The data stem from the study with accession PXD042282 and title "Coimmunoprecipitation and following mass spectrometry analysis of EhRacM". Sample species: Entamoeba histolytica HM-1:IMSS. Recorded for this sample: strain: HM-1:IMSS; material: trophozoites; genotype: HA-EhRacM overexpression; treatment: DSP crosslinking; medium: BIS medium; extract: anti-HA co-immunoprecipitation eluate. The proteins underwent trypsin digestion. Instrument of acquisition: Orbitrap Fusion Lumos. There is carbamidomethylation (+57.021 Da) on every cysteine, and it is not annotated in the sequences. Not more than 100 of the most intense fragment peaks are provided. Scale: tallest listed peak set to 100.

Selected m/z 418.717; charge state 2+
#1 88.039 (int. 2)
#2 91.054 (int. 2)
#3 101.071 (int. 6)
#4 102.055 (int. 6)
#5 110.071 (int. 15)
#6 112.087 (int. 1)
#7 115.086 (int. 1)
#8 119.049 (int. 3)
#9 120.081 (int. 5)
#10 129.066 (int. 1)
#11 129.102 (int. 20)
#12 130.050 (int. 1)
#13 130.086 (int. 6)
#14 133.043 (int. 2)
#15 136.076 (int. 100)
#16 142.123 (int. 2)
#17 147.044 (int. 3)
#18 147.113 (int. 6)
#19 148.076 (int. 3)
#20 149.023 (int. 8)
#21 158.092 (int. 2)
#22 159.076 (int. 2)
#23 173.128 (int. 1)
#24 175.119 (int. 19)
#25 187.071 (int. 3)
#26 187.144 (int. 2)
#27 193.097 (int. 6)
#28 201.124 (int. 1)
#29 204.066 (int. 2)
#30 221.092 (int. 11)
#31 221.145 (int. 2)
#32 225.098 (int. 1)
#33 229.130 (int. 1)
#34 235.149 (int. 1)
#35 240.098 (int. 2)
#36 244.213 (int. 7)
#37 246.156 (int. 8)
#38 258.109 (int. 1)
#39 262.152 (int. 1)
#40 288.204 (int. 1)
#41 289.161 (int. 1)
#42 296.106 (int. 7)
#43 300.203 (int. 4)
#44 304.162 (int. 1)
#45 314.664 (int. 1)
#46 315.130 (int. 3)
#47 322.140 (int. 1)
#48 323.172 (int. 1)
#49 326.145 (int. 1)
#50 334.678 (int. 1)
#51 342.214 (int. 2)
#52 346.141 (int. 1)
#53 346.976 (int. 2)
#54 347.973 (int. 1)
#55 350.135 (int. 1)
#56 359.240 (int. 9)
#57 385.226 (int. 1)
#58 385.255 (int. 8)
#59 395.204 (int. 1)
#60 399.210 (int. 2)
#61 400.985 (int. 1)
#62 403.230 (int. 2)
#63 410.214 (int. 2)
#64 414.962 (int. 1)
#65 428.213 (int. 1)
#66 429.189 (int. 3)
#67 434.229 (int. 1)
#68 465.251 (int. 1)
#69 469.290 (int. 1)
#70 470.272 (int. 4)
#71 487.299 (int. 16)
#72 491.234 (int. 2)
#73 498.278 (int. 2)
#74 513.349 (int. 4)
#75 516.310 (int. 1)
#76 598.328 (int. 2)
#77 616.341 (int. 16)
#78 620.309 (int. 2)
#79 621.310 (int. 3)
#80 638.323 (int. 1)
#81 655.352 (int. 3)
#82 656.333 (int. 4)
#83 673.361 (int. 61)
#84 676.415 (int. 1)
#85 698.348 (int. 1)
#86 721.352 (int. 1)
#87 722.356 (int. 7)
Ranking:
- YGEQIAR (almost certain, 99%)
Chemical formula: C36H57N11O12
Share of listed intensity explained: 62%
Backbone bonds with an ion: 6 of 6
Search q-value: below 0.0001
Protein: BRO1 domain-containing protein (EHI_165220, C4M203)
Location: 265-271
Order taken from the database: none
Identified fragments: 175.119 -> y1, 246.156 -> y2, 359.240 -> y3, 487.299 -> y4, 616.341 -> y5, 673.361 -> y6, 221.092 -> b2, 350.135 -> b3, 158.092 -> y1-17, 229.130 -> y2-17, 342.214 -> y3-17, 469.290 -> y4-18, 470.272 -> y4-17, 598.328 -> y5-18, 655.352 -> y6-18, 656.333 -> y6-17, 193.097 -> a2, 322.140 -> a3, 159.076 -> internal GE-28, 187.071 -> internal GE, 240.098 -> internal EQ-18, 258.109 -> internal EQ, 315.130 -> internal GEQ, 428.213 -> internal GEQI, 101.071 -> imm(Q), 102.055 -> imm(E), 112.087 -> imm(R-17), 136.076 -> imm(Y)